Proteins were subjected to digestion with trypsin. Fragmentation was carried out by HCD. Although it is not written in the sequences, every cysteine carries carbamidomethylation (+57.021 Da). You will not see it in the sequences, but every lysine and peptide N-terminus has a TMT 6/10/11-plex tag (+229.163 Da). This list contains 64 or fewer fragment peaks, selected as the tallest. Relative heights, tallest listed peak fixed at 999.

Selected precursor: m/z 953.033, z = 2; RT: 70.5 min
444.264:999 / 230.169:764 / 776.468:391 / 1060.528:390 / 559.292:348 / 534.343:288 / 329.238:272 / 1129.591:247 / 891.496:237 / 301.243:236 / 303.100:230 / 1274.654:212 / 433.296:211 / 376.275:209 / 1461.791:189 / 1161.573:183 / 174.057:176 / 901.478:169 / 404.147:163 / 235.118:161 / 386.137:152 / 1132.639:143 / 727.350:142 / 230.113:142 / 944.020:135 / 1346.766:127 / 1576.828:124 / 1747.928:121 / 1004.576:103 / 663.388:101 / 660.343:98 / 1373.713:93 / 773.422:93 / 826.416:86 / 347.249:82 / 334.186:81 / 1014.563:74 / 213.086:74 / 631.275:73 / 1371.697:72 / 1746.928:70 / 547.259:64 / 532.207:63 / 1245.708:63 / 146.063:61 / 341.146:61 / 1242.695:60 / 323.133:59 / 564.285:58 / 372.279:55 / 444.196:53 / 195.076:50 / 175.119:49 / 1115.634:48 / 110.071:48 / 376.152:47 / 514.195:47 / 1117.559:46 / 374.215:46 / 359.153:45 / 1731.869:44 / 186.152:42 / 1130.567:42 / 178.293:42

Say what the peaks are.
230.169 (whole tag), 301.243 (a_1), 329.238 (b_1), 376.275 (y_1), 433.296 (y_2), 444.264 (b_2), 534.343 (y_3), 559.292 (b_3), 660.343 (b_4), 663.388 (y_4), 773.422 (b_5), 776.468 (y_5), 891.496 (y_6), 901.478 (b_6), 944.020 (precursor-H2O++), 1004.576 (y_7), 1014.563 (b_7), 1129.591 (b_8), 1132.639 (y_8), 1245.708 (y_9), 1346.766 (y_10), 1371.697 (b_10), 1461.791 (y_11), 1576.828 (y_12)

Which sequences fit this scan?
VN[Deamidated]DTIQIDLETGK
ID confidence: confident

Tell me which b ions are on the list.
b1, b2, b3, b4, b5, b6, b7, b8 and b10.

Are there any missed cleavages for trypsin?
Missed cleavages: none.